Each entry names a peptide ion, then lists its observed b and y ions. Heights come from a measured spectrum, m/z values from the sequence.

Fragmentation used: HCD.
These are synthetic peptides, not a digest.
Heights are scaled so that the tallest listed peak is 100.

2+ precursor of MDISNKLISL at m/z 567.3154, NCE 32
219.134[100.0%] = y2
247.075[74.0%] = b2
802.413[59.0%] = b7
132.102[53.0%] = y1
774.472[35.0%] = y7
689.329[23.0%] = b6
915.497[23.0%] = b8
687.440[13.0%] = y6
887.556[12.0%] = y8
360.159[11.0%] = b3
573.397[8.0%] = y5
447.191[7.0%] = b4
561.234[7.0%] = b5

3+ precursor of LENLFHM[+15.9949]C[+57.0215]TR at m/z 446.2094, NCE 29
547.747[100.0%] = y8++
720.292[95.9%] = y5
360.649[87.6%] = y5++
612.268[82.5%] = y9++
434.184[76.3%] = y6++
583.233[67.0%] = y4
867.360[61.9%] = y6
243.134[56.7%] = b2
357.177[38.1%] = b3
490.726[37.1%] = y7++
175.119[35.1%] = y1
436.197[30.9%] = y3
276.167[12.4%] = y2
531.231[5.2%] = b8++
980.444[5.2%] = y7

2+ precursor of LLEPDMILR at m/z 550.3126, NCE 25
744.407[100.0%] = y6
227.175[61.0%] = b2
873.450[57.0%] = y7
356.218[21.0%] = b3
372.707[16.0%] = y6++
288.203[10.0%] = y2
175.119[5.0%] = y1
401.287[5.0%] = y3
437.229[5.0%] = y7++
532.328[5.0%] = y4
986.534[5.0%] = y8
647.354[4.0%] = y5

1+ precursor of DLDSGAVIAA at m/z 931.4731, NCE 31
559.236[100.0%] = b6
658.304[57.0%] = b7
488.199[12.0%] = b5
344.145[11.0%] = b3
229.118[10.0%] = b2
771.388[9.0%] = b8
431.177[4.0%] = b4
274.176[3.0%] = y3
373.245[3.0%] = y4
161.092[2.0%] = y2

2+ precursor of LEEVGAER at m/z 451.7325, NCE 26
660.331[100.0%] = y6
243.134[55.0%] = b2
432.220[52.0%] = y4
531.289[34.0%] = y5
789.374[28.0%] = y7
372.177[19.0%] = b3
175.119[5.0%] = y1
304.162[4.0%] = y2
375.199[4.0%] = y3
266.148[3.0%] = y5++
471.245[2.0%] = b4

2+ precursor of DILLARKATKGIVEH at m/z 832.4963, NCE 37
156.077[100.0%] = y1
229.118[19.0%] = b2
285.119[16.0%] = y2
342.202[14.0%] = b3
384.188[10.0%] = y3
1508.916[8.0%] = b14
1110.699[7.0%] = b10
682.425[6.0%] = b6
690.440[6.0%] = b13++
554.293[5.0%] = y5
640.906[5.0%] = b12++
455.286[4.0%] = b4
584.364[4.0%] = b11++
881.557[4.0%] = b8
1167.721[4.0%] = b11
555.853[3.0%] = b10++
661.899[3.0%] = y12++
810.520[3.0%] = b7

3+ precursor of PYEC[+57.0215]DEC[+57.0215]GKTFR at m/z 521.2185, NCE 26
732.798[100.0%] = y11++
651.266[84.9%] = y10++
586.745[39.4%] = y9++
261.123[15.1%] = b2
423.235[15.1%] = y3
608.352[15.1%] = y5
449.216[12.1%] = y7++
384.695[9.1%] = y6++
665.224[9.1%] = b5
768.382[9.1%] = y6
390.166[6.1%] = b3
794.266[6.1%] = b6
897.425[6.1%] = y7
1012.452[6.1%] = y8
175.119[3.0%] = y1
506.729[3.0%] = y8++

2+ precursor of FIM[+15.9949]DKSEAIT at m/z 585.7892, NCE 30
938.429[100.0%] = b8
120.066[62.0%] = y1
469.718[36.0%] = b8++
910.419[35.0%] = y8
261.160[25.0%] = b2
512.255[17.0%] = y9++
408.195[16.0%] = b3
526.260[16.0%] = b9++
763.383[16.0%] = y7
1051.513[16.0%] = b9
455.713[13.0%] = y8++
867.392[10.0%] = b7
523.222[7.0%] = b4
651.317[7.0%] = b5
1023.503[5.0%] = y9
434.199[4.0%] = b7++
648.356[3.0%] = y6
738.349[3.0%] = b6